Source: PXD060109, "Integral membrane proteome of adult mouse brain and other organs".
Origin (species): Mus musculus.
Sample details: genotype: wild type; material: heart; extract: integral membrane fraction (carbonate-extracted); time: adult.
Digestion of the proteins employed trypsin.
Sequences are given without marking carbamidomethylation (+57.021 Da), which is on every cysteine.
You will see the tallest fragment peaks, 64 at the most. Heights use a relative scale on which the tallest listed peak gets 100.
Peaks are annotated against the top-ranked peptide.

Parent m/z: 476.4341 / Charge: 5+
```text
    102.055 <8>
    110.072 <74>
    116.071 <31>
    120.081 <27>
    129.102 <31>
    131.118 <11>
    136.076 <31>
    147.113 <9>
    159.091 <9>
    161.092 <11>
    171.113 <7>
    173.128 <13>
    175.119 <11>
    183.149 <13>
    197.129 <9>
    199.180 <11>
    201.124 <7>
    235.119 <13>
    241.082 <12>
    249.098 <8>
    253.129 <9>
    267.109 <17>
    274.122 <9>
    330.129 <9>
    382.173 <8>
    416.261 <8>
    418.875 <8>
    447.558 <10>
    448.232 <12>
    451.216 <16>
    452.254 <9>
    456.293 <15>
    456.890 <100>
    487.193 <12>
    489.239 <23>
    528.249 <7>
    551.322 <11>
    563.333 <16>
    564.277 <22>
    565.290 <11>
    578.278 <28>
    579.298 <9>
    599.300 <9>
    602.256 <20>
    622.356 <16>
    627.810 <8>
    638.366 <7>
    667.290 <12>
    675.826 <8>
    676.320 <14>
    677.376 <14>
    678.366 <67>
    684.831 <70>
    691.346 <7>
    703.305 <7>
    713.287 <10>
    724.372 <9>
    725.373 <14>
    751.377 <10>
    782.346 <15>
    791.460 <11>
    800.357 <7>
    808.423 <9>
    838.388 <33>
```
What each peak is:
y1 +P 116.071
y2 +H 253.129
y3 +E 382.173
y5 +GY 602.256
y6 +T 703.305
y7 +P 800.357
b10++ 578.278
b11++ +V 627.810
b11+++ 418.875
b12++ +N 684.831
b12+++ 456.890
b13+++ +P 489.239
y2-H2O 235.119
y7-H2O 782.346
b12-H2O++ 675.826
b12-NH3++ 676.320
int EH-H2O 249.098
int EH 267.109
int NPHV 448.232
int GYEH 487.193
imm(E) 102.055
imm(H) 110.072
imm(F) 120.081
imm(Y) 136.076
Putative peptide: GNHTLFHNPHVNPLPTGYEHP
Match confidence: almost certain, 99%
Modified residues: none
Intensity explained: 51%
Protein's organism: Mus musculus
Measured neutral mass: 2377.134 Da
Residues whose order the peaks leave open: G1-H10, G17-Y18